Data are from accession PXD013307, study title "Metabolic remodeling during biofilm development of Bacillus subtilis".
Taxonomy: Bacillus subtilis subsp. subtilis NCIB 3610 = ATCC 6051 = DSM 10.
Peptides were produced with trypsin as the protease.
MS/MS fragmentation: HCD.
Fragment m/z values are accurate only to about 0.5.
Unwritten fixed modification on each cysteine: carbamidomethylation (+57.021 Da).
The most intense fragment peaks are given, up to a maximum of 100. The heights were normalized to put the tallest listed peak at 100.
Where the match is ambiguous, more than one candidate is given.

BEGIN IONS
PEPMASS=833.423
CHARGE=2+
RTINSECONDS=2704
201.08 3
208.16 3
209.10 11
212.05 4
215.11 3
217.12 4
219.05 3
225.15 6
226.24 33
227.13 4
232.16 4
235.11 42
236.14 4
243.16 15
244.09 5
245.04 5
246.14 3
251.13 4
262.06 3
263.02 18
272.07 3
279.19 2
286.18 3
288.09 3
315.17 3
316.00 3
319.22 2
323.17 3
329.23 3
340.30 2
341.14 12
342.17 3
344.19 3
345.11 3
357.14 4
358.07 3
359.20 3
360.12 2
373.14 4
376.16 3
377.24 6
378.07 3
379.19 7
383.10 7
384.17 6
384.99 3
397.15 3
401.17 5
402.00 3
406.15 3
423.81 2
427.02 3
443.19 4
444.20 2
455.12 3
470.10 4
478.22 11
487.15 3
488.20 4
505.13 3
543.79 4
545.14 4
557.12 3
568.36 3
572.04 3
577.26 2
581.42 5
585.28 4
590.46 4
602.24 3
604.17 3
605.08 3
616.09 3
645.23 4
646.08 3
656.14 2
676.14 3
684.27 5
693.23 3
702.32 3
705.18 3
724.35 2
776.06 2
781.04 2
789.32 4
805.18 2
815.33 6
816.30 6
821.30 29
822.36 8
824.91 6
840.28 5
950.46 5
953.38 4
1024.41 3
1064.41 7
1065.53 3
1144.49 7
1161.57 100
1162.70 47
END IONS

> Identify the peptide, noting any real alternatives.
DFNKPNEPFVVFGR
Conf.: confident

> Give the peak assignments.
ion	m/z
y2-NH3	215.11
y2	232.16
a2	235.11
b2-H2O	245.04
b2	263.02
y3	379.19
y4	478.22
b4-H2O	487.15
b4-NH3	488.20
b4	505.13
y5	577.26
b5-NH3	585.28
b5	602.24
y6	724.35
y7	821.30
y7 isotope	822.36
y8	950.46
y9	1064.41
y9 isotope	1065.53
y10-NH3	1144.49
y10	1161.57
y10 isotope	1162.70

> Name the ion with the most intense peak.
At m/z 1161.57: y10, corresponding to the last 10 residues (PNEPFVVFGR), charge 1+.

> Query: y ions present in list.
y2, y3, y4, y5, y6, y7, y8, y9 and y10.

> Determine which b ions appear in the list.
b2, b4 and b5.